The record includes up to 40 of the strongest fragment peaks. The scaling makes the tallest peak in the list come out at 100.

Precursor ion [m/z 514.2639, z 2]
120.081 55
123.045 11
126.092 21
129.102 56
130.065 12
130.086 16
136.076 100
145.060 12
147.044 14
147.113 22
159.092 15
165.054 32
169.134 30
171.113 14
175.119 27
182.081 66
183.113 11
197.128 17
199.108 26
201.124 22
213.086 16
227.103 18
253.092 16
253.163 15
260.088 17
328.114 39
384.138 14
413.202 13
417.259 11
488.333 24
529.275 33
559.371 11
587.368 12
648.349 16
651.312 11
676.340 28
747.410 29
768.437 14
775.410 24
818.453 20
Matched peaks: y1 182.081, y6 768.437, b2 145.060, b3 260.088, b5 529.275, b6 676.340, b7 775.410, a6 648.349, a7 747.410, IRF internal 417.259, imm. F 120.081, imm. Y 136.076
Best hit: SGDIRFVAY
ID confidence: 99%
Mods: none | Calculated mass: 1026.5134 Da | Error: -0.2 ppm | Precursor neutral mass: 1026.513 Da | Peptide ends: one end was not made by the enzyme | Order not fixed by the main ion series: S1-G2, I4-R5

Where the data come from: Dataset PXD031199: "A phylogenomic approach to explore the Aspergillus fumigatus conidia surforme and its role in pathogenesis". Cleavage enzyme: trypsin. The instrument was Q Exactive HF.